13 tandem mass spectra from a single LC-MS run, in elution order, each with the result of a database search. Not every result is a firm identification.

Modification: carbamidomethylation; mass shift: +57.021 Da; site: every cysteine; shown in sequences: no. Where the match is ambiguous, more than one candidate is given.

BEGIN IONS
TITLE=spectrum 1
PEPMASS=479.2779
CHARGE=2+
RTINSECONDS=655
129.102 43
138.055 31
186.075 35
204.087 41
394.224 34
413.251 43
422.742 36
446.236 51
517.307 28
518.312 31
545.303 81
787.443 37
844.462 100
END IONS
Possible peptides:
#1 IGK[GG]VGNQK (90%)
Chemical formula: C40H72N14O13
Theoretical neutral mass: 956.5403 Da
Mass error: +1.0 ppm
From protein: 26S proteasome non-ATPase regulatory subunit 7 (Psmd7, P26516)
Observed mass: 956.541 Da
Fragment annotation: 844.462 = y7, 545.303 = y5, 446.236 = y4, 129.102 = y1-H2O, 413.251 = b3, 787.443 = y6, 394.224 = y6^2

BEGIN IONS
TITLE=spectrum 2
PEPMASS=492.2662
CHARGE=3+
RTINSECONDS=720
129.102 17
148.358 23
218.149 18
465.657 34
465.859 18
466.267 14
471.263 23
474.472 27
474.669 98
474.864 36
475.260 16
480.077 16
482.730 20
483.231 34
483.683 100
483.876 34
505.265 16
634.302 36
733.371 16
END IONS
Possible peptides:
#1 KAAQK[GG]TVESAEAK (55%)
#2 K[GG]AAQKTVESAEAK (35%)
These differ only in where the modification sits.
From protein: Titin (Ttn, A0A5K1VVQ9)
Observed mass: 1473.777 Da
Fragment annotation for the leading candidate: 634.302 = y6, 218.149 = y2, 129.102 = y1-H2O, 733.371 = y7, 505.265 = y5

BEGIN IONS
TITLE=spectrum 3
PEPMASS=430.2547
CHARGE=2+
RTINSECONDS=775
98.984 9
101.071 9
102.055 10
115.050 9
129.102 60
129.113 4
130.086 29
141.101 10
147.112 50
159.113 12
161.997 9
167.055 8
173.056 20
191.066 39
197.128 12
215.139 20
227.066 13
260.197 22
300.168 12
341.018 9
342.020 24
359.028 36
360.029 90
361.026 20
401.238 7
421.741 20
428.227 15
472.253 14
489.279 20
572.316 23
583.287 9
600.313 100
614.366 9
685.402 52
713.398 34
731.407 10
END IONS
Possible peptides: none found
Observed mass: 858.495 Da

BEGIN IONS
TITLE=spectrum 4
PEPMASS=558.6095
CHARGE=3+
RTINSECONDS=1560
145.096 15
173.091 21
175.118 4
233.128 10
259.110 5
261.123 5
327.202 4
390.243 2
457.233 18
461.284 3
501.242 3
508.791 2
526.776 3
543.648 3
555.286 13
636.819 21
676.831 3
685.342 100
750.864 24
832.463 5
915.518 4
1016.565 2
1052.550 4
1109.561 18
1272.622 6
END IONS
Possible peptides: no reliable match
Observed mass: 1672.807 Da

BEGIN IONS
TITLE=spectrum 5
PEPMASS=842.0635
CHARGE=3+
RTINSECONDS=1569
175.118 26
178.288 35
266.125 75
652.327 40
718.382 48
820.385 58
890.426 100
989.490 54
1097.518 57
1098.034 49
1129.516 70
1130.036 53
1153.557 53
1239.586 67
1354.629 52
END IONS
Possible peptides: not identified
Observed mass: 2523.169 Da

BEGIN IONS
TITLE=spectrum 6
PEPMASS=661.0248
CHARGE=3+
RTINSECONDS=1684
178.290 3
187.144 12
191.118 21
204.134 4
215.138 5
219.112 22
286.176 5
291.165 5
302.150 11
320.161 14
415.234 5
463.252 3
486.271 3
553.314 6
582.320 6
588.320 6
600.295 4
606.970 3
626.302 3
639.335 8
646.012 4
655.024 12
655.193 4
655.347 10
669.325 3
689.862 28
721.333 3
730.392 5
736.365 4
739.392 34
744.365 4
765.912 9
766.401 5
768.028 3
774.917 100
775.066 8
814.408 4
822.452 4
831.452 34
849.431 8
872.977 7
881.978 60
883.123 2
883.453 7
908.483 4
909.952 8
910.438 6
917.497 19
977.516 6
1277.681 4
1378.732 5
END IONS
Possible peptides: unknown
Observed mass: 1980.053 Da

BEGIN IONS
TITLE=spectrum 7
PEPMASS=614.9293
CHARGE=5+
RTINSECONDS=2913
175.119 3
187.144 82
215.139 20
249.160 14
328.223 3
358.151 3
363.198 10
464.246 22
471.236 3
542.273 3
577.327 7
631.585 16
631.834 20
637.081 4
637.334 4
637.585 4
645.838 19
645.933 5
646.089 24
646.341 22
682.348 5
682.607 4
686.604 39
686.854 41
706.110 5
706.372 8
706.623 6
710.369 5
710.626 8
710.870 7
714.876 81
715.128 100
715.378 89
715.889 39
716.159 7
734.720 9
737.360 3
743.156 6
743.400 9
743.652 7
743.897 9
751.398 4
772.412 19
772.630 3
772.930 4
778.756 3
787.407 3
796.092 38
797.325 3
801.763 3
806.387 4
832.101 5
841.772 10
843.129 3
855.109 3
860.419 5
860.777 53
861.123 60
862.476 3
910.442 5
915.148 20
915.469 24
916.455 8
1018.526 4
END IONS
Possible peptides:
#1 TLLYGHAILLRHAHSRMYLSCLTTSR (98%)
Chemical formula: C135H220N42O36S2
Theoretical neutral mass: 3069.6117 Da
Mass error: -0.5 ppm
From protein: Ryanodine receptor 1 (Ryr1, E9PZQ0)
Observed mass: 3069.610 Da
Fragment annotation: 187.144 = a2, 860.777 = y22^3, 796.092 = y20^3, 464.246 = y4, 915.148 = y23^3, 215.139 = b2, 772.412 = y19^3, 363.198 = y3, 841.772 = y21^3, 734.720 = y18^3, 577.327 = y5, 832.101 = b21^3, 910.442 = y15^2, 806.387 = y13^2, 737.360 = y6, 358.151 = internal YGH, 175.119 = y1, 471.236 = internal LYGH, 778.756 = b20^3, 328.223 = b3

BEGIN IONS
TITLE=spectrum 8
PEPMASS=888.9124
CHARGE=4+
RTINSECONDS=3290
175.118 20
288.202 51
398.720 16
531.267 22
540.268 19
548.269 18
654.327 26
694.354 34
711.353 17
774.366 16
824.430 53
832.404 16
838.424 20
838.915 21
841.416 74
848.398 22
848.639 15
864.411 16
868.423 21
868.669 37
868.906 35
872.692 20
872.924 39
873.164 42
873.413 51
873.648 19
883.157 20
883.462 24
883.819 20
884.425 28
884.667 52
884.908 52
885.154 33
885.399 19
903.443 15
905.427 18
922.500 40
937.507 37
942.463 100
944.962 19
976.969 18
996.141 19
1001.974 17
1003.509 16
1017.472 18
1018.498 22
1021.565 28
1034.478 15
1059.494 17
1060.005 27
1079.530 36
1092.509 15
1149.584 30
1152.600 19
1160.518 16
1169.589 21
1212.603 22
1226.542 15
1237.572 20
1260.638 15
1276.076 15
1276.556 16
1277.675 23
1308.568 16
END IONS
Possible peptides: not identified
Observed mass: 3551.620 Da

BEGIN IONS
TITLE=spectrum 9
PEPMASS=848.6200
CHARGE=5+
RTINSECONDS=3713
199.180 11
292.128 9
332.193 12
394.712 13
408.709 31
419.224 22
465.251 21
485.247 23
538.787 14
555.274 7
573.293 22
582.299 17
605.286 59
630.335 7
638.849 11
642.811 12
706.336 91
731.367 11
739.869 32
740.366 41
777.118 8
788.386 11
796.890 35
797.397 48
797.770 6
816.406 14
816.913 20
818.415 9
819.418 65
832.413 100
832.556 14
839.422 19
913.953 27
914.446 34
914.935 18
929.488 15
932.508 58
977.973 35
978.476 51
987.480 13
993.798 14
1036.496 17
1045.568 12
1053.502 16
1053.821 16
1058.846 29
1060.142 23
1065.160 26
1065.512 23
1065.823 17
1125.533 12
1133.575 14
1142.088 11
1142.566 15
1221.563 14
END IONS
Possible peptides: no peptide assigned
Observed mass: 4238.064 Da

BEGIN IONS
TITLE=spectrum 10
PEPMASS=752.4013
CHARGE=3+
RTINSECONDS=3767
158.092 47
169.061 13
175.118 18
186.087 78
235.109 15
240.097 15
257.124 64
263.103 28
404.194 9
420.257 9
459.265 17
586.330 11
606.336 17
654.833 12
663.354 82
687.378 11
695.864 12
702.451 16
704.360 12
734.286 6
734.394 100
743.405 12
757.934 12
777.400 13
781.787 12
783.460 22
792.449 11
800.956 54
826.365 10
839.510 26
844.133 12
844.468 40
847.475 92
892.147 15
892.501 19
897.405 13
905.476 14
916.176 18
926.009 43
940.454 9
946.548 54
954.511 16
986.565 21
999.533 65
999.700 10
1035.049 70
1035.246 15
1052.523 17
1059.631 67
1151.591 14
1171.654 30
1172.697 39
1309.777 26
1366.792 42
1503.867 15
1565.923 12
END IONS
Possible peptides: unidentified
Observed mass: 2254.182 Da
Part of the spectrum fits: NAAFYSPHGHILVLAGFGNLR (3+), giving 175.118 = y1, 186.087 = b2, 257.124 = b3, 404.194 = b4, 459.265 = y4, 606.336 = y5, 663.354 = y6, 734.394 = y7, 847.475 = y8, 946.548 = y9, 1059.631 = y10, 1309.777 = y12, 1366.792 = y13

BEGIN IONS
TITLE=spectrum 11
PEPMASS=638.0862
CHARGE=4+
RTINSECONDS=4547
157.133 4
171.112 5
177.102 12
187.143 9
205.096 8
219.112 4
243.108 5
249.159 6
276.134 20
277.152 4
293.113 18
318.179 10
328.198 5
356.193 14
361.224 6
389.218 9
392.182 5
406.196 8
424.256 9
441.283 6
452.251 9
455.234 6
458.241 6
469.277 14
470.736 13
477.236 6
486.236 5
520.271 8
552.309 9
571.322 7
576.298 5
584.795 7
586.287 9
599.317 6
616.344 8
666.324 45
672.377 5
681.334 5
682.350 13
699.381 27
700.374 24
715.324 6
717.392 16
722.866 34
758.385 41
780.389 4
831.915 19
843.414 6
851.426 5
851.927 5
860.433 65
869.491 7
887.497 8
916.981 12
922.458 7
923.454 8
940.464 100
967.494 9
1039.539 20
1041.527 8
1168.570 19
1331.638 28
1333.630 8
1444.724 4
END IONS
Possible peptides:
#1 LGANLFTIGFAIYEVPKEMHGNK (99%)
Chemical formula: C118H181N29O32S
Theoretical neutral mass: 2548.3148 Da
Mass error: +0.3 ppm
From protein: Calpain-3 (Capn3, Q64691)
Observed mass: 2548.316 Da
Fragment annotation: 940.464 = y8, 860.433 = y15^2, 666.324 = y11^2, 758.385 = y13^2, 722.866 = y12^2, 1331.638 = y11, 699.381 = b7-H2O, 700.374 = b7-NH3, 276.134 = internal GFA, 1039.539 = y9, 831.915 = y14^2, 1168.570 = y10, 293.113 = internal YE, 717.392 = b7, 356.193 = b4, 469.277 = b5, 470.736 = y8^2, 916.981 = y16^2, 177.102 = internal GF-CO, 318.179 = y3, 967.494 = y17^2, 389.218 = internal IGFA, 452.251 = b5-NH3, 887.497 = b9, 205.096 = internal GF, 616.344 = b6, 520.271 = y9^2, 406.196 = internal IYE, 923.454 = y8-H2O 13C, 869.491 = b9-H2O, 922.458 = y8-H2O, 584.795 = y10^2, 599.317 = b6-NH3, 715.324 = y6, 477.236 = internal AIYE, 455.234 = y4, 441.283 = a5, 843.414 = y7, 851.927 = y15-NH3^2, 171.112 = b2, 392.182 = internal YEV, 486.236 = internal PKEM, 328.198 = a4, 851.426 = y15-H2O^2, 243.108 = internal GAN, 219.112 = internal FA, 1444.724 = y12

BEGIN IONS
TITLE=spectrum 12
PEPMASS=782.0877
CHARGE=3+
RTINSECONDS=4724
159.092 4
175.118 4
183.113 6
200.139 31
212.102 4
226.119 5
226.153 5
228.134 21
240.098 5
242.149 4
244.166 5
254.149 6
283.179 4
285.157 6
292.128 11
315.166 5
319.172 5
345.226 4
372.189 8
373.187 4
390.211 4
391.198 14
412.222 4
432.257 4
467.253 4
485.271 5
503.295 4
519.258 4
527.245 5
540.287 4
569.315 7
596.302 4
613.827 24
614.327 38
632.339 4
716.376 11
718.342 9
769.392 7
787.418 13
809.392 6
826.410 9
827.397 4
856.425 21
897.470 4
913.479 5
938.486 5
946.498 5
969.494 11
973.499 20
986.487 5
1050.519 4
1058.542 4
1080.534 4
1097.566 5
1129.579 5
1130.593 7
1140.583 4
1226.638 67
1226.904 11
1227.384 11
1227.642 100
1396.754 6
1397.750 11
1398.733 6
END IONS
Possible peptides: unidentified
Observed mass: 2343.241 Da
Part of the spectrum fits: NLYQLSNLGIPGVWAFHIGSR (3+), giving 175.118 = y1, 228.134 = b2, 319.172 = y3, 391.198 = b3, 432.257 = y4, 519.258 = b4, 569.315 = y5, 632.339 = b5, 787.418 = y7, 946.498 = b8, 973.499 = y8, 1226.638 = y11, 1396.754 = y13

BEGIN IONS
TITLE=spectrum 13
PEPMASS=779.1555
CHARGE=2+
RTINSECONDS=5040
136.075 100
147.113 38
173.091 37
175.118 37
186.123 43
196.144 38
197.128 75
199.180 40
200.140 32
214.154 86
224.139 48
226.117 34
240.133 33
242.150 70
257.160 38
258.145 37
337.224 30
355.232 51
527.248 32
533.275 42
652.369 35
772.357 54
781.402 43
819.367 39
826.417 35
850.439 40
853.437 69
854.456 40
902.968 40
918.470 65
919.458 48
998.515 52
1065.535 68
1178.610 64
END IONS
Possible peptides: not identified
Observed mass: 1556.296 Da

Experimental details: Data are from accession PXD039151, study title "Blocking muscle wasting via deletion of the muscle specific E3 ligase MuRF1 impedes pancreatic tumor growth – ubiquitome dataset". Material from Mus musculus was analysed. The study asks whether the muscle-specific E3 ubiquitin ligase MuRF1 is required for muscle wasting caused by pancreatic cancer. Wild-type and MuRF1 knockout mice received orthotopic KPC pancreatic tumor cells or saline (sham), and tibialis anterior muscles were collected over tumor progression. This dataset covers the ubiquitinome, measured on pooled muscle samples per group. Protein digestion was performed with trypsin. The measurements used Orbitrap Fusion Lumos as the mass spectrometer and HCD for fragmentation.